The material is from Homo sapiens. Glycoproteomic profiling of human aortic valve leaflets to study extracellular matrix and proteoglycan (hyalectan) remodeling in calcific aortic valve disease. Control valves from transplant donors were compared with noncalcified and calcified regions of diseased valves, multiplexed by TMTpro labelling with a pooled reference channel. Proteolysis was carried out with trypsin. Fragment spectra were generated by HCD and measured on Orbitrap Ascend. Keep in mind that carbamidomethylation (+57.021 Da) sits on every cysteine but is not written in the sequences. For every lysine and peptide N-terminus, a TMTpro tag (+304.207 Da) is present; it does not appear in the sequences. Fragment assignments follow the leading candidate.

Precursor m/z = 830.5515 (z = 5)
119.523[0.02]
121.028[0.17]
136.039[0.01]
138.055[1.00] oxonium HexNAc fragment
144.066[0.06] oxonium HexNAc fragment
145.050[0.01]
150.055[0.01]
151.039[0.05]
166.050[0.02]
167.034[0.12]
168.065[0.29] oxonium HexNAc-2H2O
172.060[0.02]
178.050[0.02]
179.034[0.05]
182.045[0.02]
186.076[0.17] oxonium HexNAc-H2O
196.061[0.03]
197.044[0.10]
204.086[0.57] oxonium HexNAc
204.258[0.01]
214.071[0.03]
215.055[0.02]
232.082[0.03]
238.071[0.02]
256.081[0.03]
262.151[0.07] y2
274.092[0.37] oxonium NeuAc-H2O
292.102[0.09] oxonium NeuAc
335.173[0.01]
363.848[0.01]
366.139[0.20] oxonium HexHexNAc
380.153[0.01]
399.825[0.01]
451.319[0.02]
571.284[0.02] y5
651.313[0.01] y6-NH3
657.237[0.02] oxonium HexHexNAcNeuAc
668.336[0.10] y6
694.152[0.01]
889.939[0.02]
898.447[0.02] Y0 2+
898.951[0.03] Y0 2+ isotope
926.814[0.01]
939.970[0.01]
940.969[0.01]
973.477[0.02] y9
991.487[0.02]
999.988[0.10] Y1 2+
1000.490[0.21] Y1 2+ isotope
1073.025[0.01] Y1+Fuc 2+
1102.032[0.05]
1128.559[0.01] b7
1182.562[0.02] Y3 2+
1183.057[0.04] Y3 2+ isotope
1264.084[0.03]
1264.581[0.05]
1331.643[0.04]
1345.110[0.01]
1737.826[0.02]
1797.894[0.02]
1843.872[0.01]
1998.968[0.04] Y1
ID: FEN(HexNAc4Hex5Fuc1NeuAc2)QTGFPPPDSR selected as M+2
Match confidence: 90%
Also possible: none
Mods: an N-glycan of composition HexNAc4Hex5Fuc1NeuAc2 on N3
Formula: C164[13C]7H265N25[15N]2O90
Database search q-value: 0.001
Observed mass: 4147.721 Da (M+2 peak)